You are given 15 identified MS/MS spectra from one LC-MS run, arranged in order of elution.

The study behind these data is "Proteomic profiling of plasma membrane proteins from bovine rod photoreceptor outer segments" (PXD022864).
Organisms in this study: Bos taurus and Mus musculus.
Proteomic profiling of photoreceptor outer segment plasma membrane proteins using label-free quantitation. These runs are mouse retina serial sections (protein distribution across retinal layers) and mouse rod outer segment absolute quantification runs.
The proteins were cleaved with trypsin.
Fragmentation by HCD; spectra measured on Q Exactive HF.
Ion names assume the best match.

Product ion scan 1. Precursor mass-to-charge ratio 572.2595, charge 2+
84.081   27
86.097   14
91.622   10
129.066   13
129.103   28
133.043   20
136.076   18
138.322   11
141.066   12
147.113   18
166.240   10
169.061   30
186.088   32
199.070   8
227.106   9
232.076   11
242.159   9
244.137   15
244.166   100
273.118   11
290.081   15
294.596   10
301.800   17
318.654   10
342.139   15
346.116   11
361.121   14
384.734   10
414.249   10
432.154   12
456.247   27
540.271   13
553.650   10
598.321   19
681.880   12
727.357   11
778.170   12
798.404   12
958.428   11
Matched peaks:
mz,ion
147.113,y1
244.166,y2
456.247,y4
598.321,y6
727.357,y7
798.404,y8
958.428,y9
186.088,b2
346.116,b3
129.103,y1-H2O
169.061,b2-NH3
232.076,internal C[+57.0215]A
361.121,internal C[+57.0215]AE
432.154,internal C[+57.0215]AEA
84.081,immonium K-NH3
133.043,immonium C(cam)
Putative IDs:
- GQC[+57.0215]AEAAPDPK (almost certain, 99%)
Order not shown by the fragments: G1-Q2, P8-D9

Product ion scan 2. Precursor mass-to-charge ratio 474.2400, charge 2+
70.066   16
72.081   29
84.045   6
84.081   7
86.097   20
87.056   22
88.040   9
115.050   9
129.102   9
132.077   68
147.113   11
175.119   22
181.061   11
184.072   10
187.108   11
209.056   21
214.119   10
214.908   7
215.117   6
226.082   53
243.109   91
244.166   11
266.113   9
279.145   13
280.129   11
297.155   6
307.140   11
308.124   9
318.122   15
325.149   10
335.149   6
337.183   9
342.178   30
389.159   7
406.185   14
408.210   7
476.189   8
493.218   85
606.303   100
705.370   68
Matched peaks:
mz,ion
175.119,y1
335.149,y2
406.185,y3
493.218,y4
606.303,y5
705.370,y6
243.109,b2
342.178,b3
318.122,y2-NH3
389.159,y3-NH3
476.189,y4-NH3
408.210,y7-H2O++
226.082,b2-NH3
325.149,b3-NH3
87.056,a1
72.081,immonium V
84.045,immonium Q-NH3
86.097,immonium L/I
Putative IDs:
- NQVISAC[+57.0215]R (almost certain, 99%)
Order not shown by the fragments: N1-Q2

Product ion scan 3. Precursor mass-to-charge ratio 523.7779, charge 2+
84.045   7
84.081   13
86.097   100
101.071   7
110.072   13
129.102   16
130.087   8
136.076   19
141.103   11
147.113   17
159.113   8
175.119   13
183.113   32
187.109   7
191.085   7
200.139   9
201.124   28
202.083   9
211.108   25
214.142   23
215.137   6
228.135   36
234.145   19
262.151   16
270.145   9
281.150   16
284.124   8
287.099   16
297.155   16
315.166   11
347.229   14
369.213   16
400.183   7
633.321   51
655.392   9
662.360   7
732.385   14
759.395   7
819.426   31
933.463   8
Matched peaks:
mz,ion
147.113,y1
234.145,y2
347.229,y3
633.321,y6
732.385,y7
819.426,y8
933.463,y9
228.135,b2
315.166,b3
129.102,y1-H2O
130.087,y1-NH3
211.108,b2-NH3
297.155,b3-H2O
200.139,a2
159.113,internal SV-CO
183.113,internal LS-H2O
187.109,internal SV
201.124,internal LS
202.083,internal NS
287.099,internal GND
400.183,internal GNDL
84.081,immonium K-NH3
86.097,immonium L/I
Putative IDs:
- LNSVGNDLSK (almost certain, 99%)
Order not shown by the fragments: G5-D7

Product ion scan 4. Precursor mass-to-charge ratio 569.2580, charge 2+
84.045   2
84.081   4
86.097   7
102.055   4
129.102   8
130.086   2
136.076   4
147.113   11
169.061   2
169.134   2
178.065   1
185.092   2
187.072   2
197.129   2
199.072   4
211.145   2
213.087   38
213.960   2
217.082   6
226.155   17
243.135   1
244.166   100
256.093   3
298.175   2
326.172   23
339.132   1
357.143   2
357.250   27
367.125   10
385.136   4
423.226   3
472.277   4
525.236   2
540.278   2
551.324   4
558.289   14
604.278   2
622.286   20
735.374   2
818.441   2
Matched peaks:
mz,ion
147.113,y1
525.236,y5
622.286,y6
735.374,y7
187.072,b2
129.102,y1-H2O
130.086,y1-NH3
558.289,y6-CH4SO
604.278,y6-H2O
169.061,b2-H2O
256.093,b3-H2O
385.136,b4-H2O
102.055,a1
84.045,immonium E-H2O
84.081,immonium K-NH3
86.097,immonium L/I
Putative IDs:
- EGSELPGM[+15.9949]SSK (almost certain, 99%)
Order not shown by the fragments: E1-G2, S3-E4, G7-S10

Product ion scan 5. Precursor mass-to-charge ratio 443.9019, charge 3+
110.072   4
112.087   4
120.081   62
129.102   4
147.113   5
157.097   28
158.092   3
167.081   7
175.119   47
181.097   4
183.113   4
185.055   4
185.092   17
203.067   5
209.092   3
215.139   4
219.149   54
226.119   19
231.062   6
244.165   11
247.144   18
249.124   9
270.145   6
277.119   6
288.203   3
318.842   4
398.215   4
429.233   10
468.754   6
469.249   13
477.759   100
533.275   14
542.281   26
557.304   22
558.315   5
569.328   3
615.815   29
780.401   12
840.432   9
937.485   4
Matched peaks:
mz,ion
175.119,y1
557.304,y5
429.233,y8++
477.759,y9++
318.842,y9+++
542.281,y10++
615.815,y11++
247.144,b2
158.092,y1-NH3
840.432,y8-NH3
937.485,y9-NH3
468.754,y9-H2O++
469.249,y9-NH3++
533.275,y10-H2O++
219.149,a2
157.097,internal PS-CO
167.081,internal PS-H2O
185.092,internal PS
249.124,internal FE-CO
277.119,internal FE
398.215,internal PSGR
112.087,immonium R-NH3
120.081,immonium F
Putative IDs:
- VFEPSGRPAVDR (almost certain, 99%)
Order not shown by the fragments: S5-R7, P8-D11

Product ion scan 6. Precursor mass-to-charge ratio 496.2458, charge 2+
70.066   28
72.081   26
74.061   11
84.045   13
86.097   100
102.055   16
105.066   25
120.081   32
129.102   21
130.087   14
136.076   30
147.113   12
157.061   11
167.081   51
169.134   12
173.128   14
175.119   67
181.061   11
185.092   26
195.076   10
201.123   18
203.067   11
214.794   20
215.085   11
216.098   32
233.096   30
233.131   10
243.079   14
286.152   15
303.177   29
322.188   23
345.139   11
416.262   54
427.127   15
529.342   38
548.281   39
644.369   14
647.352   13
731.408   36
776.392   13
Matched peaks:
mz,ion
175.119,y1
303.177,y2
416.262,y3
529.342,y4
644.369,y5
731.408,y6
286.152,y2-NH3
243.079,b2-H2O
102.055,a1
233.096,a2
203.067,internal SD
84.045,immonium E-H2O
86.097,immonium L/I
Putative IDs:
- EMSDIIQR (highly likely, 85%)
Order not shown by the fragments: E1-M2
Probably co-isolated: SQEVPEFR (2+), giving b2 216.098, y2 322.188, b3 345.139, y4 548.281, y5 647.352, y6 776.392

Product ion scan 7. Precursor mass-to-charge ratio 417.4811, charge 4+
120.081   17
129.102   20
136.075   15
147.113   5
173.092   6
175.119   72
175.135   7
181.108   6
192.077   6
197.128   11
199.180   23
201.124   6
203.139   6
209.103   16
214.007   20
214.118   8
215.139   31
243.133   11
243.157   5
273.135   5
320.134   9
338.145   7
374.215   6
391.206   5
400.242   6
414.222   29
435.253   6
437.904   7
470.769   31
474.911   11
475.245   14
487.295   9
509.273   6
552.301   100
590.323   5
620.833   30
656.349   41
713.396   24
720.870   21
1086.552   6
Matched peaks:
mz,ion
175.119,y1
374.215,y3
487.295,y4
713.396,y6
435.253,y7++
470.769,y8++
552.301,y9++
620.833,y10++
414.222,y10+++
656.349,y11++
437.904,y11+++
720.870,y12++
199.180,a2
181.108,internal AH-CO
209.103,internal AH
215.139,internal LE-CO
243.133,internal LE
320.134,internal EAH-H2O
338.145,internal EAH
391.206,internal YAR
136.075,immonium Y
Putative IDs:
- LLEAHYARPEIAQR (almost certain, 99%)
Order not shown by the fragments: P9-E10, A12-Q13

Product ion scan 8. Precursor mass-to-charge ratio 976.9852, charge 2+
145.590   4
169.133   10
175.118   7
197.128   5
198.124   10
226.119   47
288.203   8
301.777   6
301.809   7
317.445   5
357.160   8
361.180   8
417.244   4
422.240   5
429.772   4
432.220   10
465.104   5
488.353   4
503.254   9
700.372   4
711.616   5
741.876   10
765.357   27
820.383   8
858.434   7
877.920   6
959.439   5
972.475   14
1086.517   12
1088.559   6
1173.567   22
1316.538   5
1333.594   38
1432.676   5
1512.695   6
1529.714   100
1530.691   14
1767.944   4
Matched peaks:
mz,ion
175.118,y1
361.180,y3
432.220,y4
503.254,y5
858.434,y8
972.475,y10
1086.517,y11
1173.567,y12
1333.594,y13
1432.676,y14
1529.714,y15
765.357,y15++
877.920,y17++
1512.695,y15-NH3
820.383,y16-H2O++
169.133,internal VP-CO
197.128,internal VP
198.124,internal PQ-CO
226.119,internal PQ
357.160,internal PVC[+57.0215]
422.240,internal VPQP
Putative IDs:
- VVPQPVC[+57.0215]SNGGQNLAAGER (almost certain, 99%)
Order not shown by the fragments: P3-Q4, Q12-L14, G17-E18

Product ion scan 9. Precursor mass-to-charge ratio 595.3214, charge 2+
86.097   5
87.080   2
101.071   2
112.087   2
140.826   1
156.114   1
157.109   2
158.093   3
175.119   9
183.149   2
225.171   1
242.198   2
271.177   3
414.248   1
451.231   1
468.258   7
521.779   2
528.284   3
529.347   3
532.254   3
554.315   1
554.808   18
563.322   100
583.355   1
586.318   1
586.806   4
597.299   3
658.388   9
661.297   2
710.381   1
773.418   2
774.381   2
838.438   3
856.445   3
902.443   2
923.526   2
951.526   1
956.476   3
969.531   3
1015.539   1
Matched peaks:
mz,ion
175.119,y1
529.347,y4
658.388,y5
773.418,y6
532.254,b4
661.297,b5
774.381,b6
902.443,b7
157.109,y1-H2O
158.093,y1-NH3
271.177,y2-NH3
969.531,y8-CH4SO
468.258,b4-CH4SO
597.299,b5-CH4SO
710.381,b6-CH4SO
838.438,b7-CH4SO
951.526,b8-CH4SO
242.198,a2
563.322,prec-CH4SO++
586.318,prec-H2O++
586.806,prec-NH3++
86.097,immonium L/I
101.071,immonium Q
112.087,immonium R-NH3
Putative IDs:
- RLM[+15.9949]DELQLR (almost certain, 99%)
Order not shown by the fragments: R1-M3

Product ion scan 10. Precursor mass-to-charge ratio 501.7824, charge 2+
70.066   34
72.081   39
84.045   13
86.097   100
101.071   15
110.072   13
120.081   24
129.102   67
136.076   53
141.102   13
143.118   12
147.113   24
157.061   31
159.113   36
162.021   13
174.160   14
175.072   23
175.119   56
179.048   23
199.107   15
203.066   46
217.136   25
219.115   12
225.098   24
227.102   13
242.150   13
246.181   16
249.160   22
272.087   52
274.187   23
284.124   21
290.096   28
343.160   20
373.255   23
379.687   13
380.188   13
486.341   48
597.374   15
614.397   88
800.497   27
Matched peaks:
mz,ion
175.119,y1
274.187,y2
373.255,y3
486.341,y4
614.397,y5
800.497,y7
203.066,b2
290.096,b3
597.374,y5-NH3
272.087,b3-H2O
175.072,a2
242.150,internal QL
72.081,immonium V
84.045,immonium Q-NH3
86.097,immonium L/I
101.071,immonium Q
Putative IDs:
- SDSVQLVVR (almost certain, 99%)
Order not shown by the fragments: S1-D2

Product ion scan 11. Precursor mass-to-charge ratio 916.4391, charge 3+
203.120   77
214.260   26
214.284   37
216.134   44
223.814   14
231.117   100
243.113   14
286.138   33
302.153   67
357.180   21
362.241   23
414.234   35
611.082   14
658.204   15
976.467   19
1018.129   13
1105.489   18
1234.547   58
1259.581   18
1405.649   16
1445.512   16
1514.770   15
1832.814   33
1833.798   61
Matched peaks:
mz,ion
362.241,y3
976.467,y8
1234.547,y10
1832.814,y16
231.117,b2
302.153,b3
203.120,a2
216.134,internal SK
286.138,internal LGD
357.180,internal ALGD
Putative IDs:
- VMALGDLSKPSEDAVEENEQQDSKK (highly likely, 90%)
Order not shown by the fragments: V1-M2, L4-K9, P10-V15, N18-D22, S23-K25

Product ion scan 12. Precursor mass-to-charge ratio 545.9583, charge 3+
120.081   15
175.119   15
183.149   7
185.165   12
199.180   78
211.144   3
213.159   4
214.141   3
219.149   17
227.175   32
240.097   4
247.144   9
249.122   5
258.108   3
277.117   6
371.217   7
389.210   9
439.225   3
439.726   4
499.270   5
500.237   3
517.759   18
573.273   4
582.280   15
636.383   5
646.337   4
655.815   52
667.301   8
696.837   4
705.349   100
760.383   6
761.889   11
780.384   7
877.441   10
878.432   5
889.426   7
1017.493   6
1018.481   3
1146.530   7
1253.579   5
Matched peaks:
mz,ion
175.119,y1
389.210,y6++
517.759,y8++
582.280,y9++
655.815,y10++
705.349,y11++
761.889,y12++
227.175,b2
371.217,y3-NH3
499.270,y4-NH3
646.337,y5-NH3
760.383,y6-NH3
889.426,y7-NH3
1017.493,y8-NH3
1146.530,y9-NH3
573.273,y9-H2O++
696.837,y11-NH3++
199.180,a2
185.165,internal IV-CO
213.159,internal IV
219.149,internal VF-CO
240.097,internal EQ-H2O
247.144,internal VF
249.122,internal FE-CO
258.108,internal EQ
277.117,internal FE
120.081,immonium F
Putative IDs:
- LIVFEQENFQGRR (almost certain, 99%)
Order not shown by the fragments: Q6-E7, N8-R12

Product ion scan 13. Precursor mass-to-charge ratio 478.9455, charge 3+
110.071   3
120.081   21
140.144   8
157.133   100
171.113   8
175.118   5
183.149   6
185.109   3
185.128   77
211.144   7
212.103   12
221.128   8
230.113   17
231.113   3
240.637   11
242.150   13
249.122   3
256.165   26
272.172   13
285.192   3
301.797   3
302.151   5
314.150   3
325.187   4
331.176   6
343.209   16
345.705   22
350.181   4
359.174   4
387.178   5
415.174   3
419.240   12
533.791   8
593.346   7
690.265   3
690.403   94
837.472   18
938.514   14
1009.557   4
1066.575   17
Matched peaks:
mz,ion
175.118,y1
272.172,y2
343.209,y3
240.637,y4++
593.346,y5
690.403,y6
345.705,y6++
837.472,y7
419.240,y7++
938.514,y8
1009.557,y9
1066.575,y10
533.791,y10++
185.128,b2
256.165,b3
157.133,a2
171.113,internal LG
183.149,internal PL-CO
211.144,internal PL
212.103,internal GAT-H2O
221.128,internal TF-CO
230.113,internal GAT
231.113,internal TF-H2O
242.150,internal ALG
249.122,internal TF
110.071,immonium H
120.081,immonium F
Putative IDs:
- ALALGATFPLHAPR (almost certain, 99%)
Order not shown by the fragments: A1-L2

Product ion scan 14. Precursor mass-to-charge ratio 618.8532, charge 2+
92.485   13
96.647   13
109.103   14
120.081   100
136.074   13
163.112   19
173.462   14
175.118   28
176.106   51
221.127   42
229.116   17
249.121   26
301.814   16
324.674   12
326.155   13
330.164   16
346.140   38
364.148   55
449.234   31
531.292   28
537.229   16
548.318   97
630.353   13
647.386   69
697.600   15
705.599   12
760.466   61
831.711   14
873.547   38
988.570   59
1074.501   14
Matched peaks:
mz,ion
175.118,y1
548.318,y4
647.386,y5
760.466,y6
873.547,y7
988.570,y8
249.121,b2
364.148,b3
531.292,y4-NH3
630.353,y5-NH3
346.140,b3-H2O
221.127,a2
229.116,internal DL
330.164,internal TDL
120.081,immonium F
136.074,immonium Y
Putative IDs:
- FTDLLVPYLR (almost certain, 99%)
Order not shown by the fragments: F1-T2, P7-L9

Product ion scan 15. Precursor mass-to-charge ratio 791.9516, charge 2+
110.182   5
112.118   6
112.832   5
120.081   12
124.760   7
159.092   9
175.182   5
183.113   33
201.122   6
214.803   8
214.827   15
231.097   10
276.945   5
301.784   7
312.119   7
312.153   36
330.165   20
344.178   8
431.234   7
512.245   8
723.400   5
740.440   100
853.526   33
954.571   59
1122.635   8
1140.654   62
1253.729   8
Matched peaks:
mz,ion
431.234,y4
740.440,y7
853.526,y8
954.571,y9
1140.654,y10
1253.729,y11
201.122,b2
330.165,b3
1122.635,y10-H2O
183.113,b2-H2O
312.153,b3-H2O
231.097,internal TE
344.178,internal TEI
159.092,immonium W
Putative IDs:
- VTEIWTLPLVAGQR (almost certain, 99%)
Order not shown by the fragments: V1-T2, P8-V10, A11-R14